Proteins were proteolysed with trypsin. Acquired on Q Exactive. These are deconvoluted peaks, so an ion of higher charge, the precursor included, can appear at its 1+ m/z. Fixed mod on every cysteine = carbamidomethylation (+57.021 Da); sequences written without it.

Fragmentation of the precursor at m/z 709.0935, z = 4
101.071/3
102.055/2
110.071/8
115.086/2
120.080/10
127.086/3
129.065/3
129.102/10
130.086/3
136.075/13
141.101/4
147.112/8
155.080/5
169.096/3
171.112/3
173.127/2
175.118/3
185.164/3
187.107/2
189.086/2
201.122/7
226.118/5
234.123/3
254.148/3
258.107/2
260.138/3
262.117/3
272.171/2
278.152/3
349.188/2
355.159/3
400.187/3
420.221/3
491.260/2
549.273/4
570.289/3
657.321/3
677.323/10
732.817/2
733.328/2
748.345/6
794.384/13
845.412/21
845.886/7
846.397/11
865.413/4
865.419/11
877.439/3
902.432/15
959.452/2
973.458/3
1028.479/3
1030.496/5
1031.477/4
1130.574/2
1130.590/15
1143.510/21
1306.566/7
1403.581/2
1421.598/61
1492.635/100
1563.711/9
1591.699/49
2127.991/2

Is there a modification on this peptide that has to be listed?
Modifications to report: none.

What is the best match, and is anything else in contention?
* RQDAVSHAYDYDAVVIGAGPAGEAAAMK - 99%

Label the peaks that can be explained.
y1: 147.11
y2: 278.15
y3: 349.19
y4: 420.22
y5: 491.26
y7: 677.32
y9: 845.41
y10: 902.43
y11: 973.46
y12: 1030.50
b3: 400.19
b5: 570.29
b6: 657.32
b7: 794.38
b8: 865.42
b9: 1028.48
b10: 1143.51
b11: 1306.57
b12: 1421.60
b13: 1492.64
b14: 1591.70
b15^2: 845.89
y1-H2O: 129.10
y1-NH3: 130.09
b12-H2O: 1403.58
a14: 1563.71
int(GP-CO): 127.09
int(GA): 129.07
int(PA-CO): 141.10
int(GP): 155.08
int(PA): 169.10
int(AV): 171.11
int(VS): 187.11
int(AGP): 226.12
int(AGE): 258.11
int(PAGE): 355.16
Imm-Q: 101.07
Imm-E: 102.06
Imm-H: 110.07
Imm-Y: 136.08

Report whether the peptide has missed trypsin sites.
The missed-cleavage count is 1, with no cut after R1.